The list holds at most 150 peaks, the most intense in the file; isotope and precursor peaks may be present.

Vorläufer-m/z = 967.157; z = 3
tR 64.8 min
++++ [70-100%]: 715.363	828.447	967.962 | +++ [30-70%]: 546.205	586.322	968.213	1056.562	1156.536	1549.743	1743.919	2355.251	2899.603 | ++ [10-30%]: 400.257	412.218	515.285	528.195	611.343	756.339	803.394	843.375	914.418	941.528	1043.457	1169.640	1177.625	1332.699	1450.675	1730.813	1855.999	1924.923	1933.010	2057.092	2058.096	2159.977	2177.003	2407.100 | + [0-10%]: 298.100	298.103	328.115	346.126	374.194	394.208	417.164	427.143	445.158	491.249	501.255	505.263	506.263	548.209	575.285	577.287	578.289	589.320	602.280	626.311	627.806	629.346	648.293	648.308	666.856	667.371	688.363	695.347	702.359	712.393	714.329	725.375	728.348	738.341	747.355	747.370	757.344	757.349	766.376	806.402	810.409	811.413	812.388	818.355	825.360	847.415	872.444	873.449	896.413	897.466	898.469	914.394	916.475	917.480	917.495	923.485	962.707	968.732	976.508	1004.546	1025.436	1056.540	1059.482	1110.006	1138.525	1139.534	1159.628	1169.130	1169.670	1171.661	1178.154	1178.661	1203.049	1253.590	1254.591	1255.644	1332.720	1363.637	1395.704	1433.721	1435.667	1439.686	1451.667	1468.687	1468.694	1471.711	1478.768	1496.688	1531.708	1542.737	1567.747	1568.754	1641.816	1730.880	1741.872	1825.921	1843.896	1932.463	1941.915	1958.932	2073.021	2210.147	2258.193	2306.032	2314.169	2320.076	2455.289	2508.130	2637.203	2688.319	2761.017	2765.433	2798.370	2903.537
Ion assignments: 400.257: y_4; 515.285: y_5; 586.322: y_6; 715.363: y_7; 828.447: y_8; 941.528: y_9; 1056.562: y_10; 1169.640: y_11; 1332.699: y_12; 666.856: y_12^2; 1743.919: y_16; 2057.092: y_19; 1177.625: y_22^2; 2455.289: y_23; 445.158: b_4; 546.205: b_5; 756.339: b_7; 843.375: b_8; 914.418: b_9; 1043.457: b_10; 1156.536: b_11; 1253.590: b_12; 1468.687: b_14; 1567.747: b_15; 1730.813: b_16; 1843.896: b_17; 1958.932: b_18; 2314.169: b_21; 811.413: y_8-NH3; 1169.130: y_22-NH3^2; 298.103: b_3-H2O; 427.143: b_4-H2O; 528.195: b_5-H2O; 738.341: b_7-H2O; 825.360: b_8-H2O; 896.413: b_9-H2O; 1025.436: b_10-H2O; 1138.525: b_11-H2O; 1363.637: b_13-H2O; 1450.675: b_14-H2O; 1549.743: b_15-H2O; 1941.915: b_18-NH3; 417.164: a_4; 728.348: a_7; 328.115: internal-DET-H2O; 346.126: internal-DET; 412.218: internal-PQSV; 491.249: internal-VYLD; 505.263: internal-YLDI; 575.285: internal-PQSVY; 611.343: internal-PLSAEL; 688.363: internal-PQSVYL; 757.344: b_7 isotope; 757.349: b_7 isotope; 1139.534: b_11-H2O isotope; 1254.591: b_12 isotope; 1451.667: b_14-H2O isotope; 1568.754: b_15 isotope; 2058.096: y_19 isotope
Interpretation: EADETPLSAELPQSVYLDIIEADPGVK (confident, 99%)
Molecular formula: C128H203N29O47
Monoisotopic mass: 2898.4386 Da
Bond coverage: 18 of 26
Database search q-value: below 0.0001
Protein match: Elongation factor P (efp, A0A3M7TFM6)
Neutral mass: 2898.449 Da

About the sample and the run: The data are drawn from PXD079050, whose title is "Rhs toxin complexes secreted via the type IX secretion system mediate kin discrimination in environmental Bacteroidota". The sample was sourced from Chryseobacterium nematophagum. Recorded for this sample: material: culture supernatant (secreted proteins); time: overnight culture; extract: TCA precipitation. The sample was digested using trypsin. Instrument of acquisition: timsTOF HT.